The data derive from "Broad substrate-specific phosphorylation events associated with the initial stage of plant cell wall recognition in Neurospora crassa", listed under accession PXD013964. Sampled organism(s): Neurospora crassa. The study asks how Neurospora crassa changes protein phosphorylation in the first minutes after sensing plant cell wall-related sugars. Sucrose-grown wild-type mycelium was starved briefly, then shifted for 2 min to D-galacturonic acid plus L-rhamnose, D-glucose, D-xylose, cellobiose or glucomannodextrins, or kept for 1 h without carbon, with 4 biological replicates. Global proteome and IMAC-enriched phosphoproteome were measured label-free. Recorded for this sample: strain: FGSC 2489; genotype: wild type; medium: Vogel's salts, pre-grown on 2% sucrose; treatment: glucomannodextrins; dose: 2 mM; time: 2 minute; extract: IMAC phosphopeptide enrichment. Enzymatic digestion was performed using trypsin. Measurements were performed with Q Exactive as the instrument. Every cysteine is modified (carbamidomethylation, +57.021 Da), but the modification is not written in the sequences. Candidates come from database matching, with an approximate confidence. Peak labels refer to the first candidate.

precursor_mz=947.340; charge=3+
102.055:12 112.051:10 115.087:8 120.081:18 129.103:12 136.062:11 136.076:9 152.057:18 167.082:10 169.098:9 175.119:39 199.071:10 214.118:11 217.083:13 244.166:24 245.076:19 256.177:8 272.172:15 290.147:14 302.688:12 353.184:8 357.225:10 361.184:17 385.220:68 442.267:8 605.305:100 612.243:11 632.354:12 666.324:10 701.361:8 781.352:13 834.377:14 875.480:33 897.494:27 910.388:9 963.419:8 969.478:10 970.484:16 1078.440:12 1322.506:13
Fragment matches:
imm E	102.055
b_2-NH3²⁺	120.081
y_1	175.119
int. DE-CO	217.083
int. DE	245.076
b_2	256.177
y_2	290.147
a_3	357.225
y_3	361.184
b_3	385.220
y_5	605.305
b_6-H3PO4	666.324
b_7-H3PO4	781.352
y_7	834.377
b_8-H3PO4	910.388
y_8	963.419
y_9	1078.440
y_11	1322.506
Rank 1: RVEPS(+79.97)DDEDS(+79.97)EVDEDENDPFADR (high, 99%)
Monoisotopic mass: 2839.0019 Da
Backbone bonds with an ion: 10 of 22
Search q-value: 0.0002
Organism: Neurospora crassa
Stretches of unproven order: R1-V2, P4-V12, D13-E14, N17-D18, P19-F20